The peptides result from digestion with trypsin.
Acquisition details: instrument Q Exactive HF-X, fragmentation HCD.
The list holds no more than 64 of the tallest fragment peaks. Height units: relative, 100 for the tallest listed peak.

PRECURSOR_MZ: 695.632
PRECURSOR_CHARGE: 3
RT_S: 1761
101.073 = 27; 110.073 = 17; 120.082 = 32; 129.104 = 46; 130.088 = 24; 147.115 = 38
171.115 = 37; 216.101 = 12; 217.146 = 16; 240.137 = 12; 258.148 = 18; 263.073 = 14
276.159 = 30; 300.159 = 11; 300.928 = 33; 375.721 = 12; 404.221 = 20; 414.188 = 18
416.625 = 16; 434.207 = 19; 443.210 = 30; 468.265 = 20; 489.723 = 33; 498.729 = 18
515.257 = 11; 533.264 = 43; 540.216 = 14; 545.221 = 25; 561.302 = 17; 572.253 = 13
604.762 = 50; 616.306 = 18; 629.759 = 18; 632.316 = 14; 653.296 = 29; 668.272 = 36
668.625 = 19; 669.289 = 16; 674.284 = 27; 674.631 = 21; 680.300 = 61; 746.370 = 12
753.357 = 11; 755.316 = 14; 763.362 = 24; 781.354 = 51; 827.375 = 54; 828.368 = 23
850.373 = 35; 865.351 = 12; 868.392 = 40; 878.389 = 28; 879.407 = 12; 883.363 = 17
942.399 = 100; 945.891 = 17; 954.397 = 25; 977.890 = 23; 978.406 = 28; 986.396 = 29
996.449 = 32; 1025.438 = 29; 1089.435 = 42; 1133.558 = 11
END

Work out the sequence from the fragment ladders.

Converting the precursor at m/z 695.632 (3+) to neutral mass gives 2083.874 Da.

y ladder (C-terminus first), start = water + proton (19.018):
y1 147.115: +128.097 = K
y2 276.159: +129.044 = E
y3 404.221: +128.062 = Q
y4 533.264: +129.043 = E
y5 680.300: +147.036 = M(+15.99)
y6 827.375: +147.075 = F
y7 942.399: +115.024 = D
y8 1089.435: +147.036 = M(+15.99)
From the final y ion to the full peptide (MH+): 995.45 = a gap of unknown composition

With a proton (1.007) as the starting point, the b ladder from the N-terminus reads:
b2 171.115: +170.108 = possibly A + V, or G + L/I (order not shown)
b3 300.159: +129.044 = E
b(n) 653.296: +353.137 = a gap of unknown composition
b(n) 781.354: +128.058 = possibly Q, or A + G (order not shown)
b(n) 868.392: +87.038 = S
b(n) 996.449: +128.057 = Q

Sequence with mass gaps: <gap 170.108>E<gap 353.137><gap 128.058>SQM[+15.9949]DFM[+15.9949]EQEK.

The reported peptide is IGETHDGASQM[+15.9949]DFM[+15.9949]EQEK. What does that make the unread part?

Gap 170.108 -> IG (170.106)
Gap 353.137 -> THD (353.134)
Gap 128.058 -> GA (128.059)
Total: 2083.846 Da calculated, 2083.874 Da from the precursor.

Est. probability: 0.99
Ion assignments: 101.073 immonium Q; 110.073 immonium H; 120.082 immonium F; 129.104 y1-H2O; 130.088 y1-NH3; 147.115 y1; 171.115 b2; 216.101 int. SQ; 258.148 y2-H2O; 263.073 int. M[+15.9949]D; 276.159 y2; 300.159 b3; 404.221 y3; 414.188 y6²⁺; 489.723 b10-H2O²⁺; 498.729 b10²⁺; 515.257 y4-H2O; 533.264 y4; 545.221 y8²⁺; 572.253 b11²⁺; 616.306 y5-CH4SO; 629.759 b12²⁺; 653.296 b6; 680.300 y5; 753.357 a8; 781.354 b8; 827.375 y6; 850.373 b9-H2O; 868.392 b9; 942.399 y7; 954.397 y17-CH4SO²⁺; 977.890 y17-NH3²⁺; 986.396 y17²⁺; 996.449 b10; 1025.438 y8-CH4SO; 1089.435 y8